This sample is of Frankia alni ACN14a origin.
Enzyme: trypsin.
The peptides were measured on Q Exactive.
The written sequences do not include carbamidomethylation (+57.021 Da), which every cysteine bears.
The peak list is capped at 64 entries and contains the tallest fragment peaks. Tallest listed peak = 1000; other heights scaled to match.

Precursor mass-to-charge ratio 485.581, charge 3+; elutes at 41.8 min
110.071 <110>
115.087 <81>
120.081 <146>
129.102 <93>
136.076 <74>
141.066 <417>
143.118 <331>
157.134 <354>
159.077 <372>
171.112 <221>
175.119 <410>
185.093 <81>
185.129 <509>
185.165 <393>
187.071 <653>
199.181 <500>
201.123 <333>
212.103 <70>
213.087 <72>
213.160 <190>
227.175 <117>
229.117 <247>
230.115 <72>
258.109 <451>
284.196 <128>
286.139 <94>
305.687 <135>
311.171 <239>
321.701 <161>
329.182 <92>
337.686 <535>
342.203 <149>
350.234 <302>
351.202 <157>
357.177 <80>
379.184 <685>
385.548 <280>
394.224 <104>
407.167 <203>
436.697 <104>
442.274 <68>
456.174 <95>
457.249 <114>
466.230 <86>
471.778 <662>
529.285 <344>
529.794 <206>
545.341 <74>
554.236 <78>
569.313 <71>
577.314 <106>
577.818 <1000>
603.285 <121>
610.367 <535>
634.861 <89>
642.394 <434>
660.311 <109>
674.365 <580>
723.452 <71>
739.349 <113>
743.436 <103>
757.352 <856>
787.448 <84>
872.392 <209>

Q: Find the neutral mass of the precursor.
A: Using (m/z − 1.00728) × 3, the mass is 1453.721 Da.

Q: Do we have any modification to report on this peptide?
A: No, none.

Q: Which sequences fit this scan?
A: ADAVLIDPGHDFGK
Conf.: 99%

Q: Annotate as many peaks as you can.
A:
  110.07 Imm-H
  120.08 Imm-F
  129.10 y1-H2O
  159.08 a2
  187.07 b2
  230.12 a3
  258.11 b3
  284.20 int AVL
  286.14 int DAV
  329.18 a4
  342.20 int LID
  351.20 y3
  357.18 b4
  379.18 y7++
  407.17 int DPGH
  436.70 y8++
  466.23 y4
  554.24 int PGHDF
  603.29 y5
  660.31 y6
  739.35 y7-H2O
  872.39 y8

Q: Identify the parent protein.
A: Dihydropteroate synthase (folP, Q0RCV2), residues 214 to 227.

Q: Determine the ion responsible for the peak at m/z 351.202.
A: m/z 351.202 = y3; the last 3 residues (FGK), charge 1+.

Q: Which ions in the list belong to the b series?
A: b2, b3 and b4.

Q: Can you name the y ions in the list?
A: y3, y4, y5, y6, y7 and y8.